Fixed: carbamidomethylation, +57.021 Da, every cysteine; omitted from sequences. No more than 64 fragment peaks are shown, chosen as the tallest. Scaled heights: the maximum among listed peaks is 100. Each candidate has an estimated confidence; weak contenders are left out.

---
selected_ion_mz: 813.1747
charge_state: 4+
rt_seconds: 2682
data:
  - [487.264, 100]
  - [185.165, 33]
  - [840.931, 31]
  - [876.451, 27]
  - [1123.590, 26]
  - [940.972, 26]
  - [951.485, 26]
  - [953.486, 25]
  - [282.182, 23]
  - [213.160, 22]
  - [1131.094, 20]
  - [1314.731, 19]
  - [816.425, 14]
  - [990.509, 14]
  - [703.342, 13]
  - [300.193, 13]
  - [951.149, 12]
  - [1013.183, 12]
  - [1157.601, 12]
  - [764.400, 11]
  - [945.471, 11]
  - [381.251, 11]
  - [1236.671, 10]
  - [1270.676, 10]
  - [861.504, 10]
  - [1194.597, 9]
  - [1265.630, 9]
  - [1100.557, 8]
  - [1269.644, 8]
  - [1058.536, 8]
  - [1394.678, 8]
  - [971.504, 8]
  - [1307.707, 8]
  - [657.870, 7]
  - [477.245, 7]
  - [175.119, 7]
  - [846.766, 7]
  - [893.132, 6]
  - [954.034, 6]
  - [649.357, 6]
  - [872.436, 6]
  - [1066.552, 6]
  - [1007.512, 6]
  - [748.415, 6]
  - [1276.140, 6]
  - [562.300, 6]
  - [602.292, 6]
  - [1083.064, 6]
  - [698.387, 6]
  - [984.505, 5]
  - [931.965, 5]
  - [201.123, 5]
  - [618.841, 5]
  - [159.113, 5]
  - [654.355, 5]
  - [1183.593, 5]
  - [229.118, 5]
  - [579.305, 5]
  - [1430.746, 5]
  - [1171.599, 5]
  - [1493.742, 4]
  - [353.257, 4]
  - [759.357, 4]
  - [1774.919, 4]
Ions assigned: 175.119 [y1], 487.264 [y4], 602.292 [y5], 703.342 [y6], 816.425 [y7], 953.486 [y8], 477.245 [y8^2], 1123.590 [y10], 562.300 [y10^2], 1236.671 [y11], 618.841 [y11^2], 1307.707 [y12], 654.355 [y12^2], 840.931 [y16^2], 876.451 [y17^2], 940.972 [y18^2], 990.509 [y19^2], 1131.094 [y22^2], 951.149 [y27^3], 1013.183 [y29^3], 213.160 [b2], 300.193 [b3], 1157.601 [b11], 579.305 [b11^2], 1270.676 [b12], 1007.512 [b20^2], 1430.746 [b28^2], 931.965 [y18-H2O^2], 282.182 [b3-H2O], 381.251 [b4-H2O], 971.504 [b9-H2O], 185.165 [a2], 201.123 [internal LS], 229.118 [internal VE], 951.485 [y27^3 iso1]
Assignment: VLSVCSSNK[+14.0157]PAIVEAGGMQALGLHLTDPSQR (probable, 85%)
PTMs: methylation on K9
Calculated monoisotopic mass: 3248.6646 Da
Share of listed intensity explained: 73%
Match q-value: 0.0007
From protein: Catenin beta-1 (CTNNB1, P35222)
Protein's organism: Homo sapiens
Precursor neutral mass: 3248.670 Da
Residues the ladder does not order: V1-L2, C5-K9, P10-A11, G16-Q19, G22-L23, S29-Q30

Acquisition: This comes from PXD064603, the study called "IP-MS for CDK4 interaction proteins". The sample comes from Homo sapiens. Sample conditions: strain: HEK-293T; material: cells; genotype: Flag-CDK4 overexpression; treatment: anti-Flag immunoprecipitation; time: 48 h after transfection; extract: Flag M2-agarose pull-down, SDS-PAGE. The enzyme used for digestion was trypsin. Spectra from Orbitrap Fusion Lumos, fragmentation method HCD.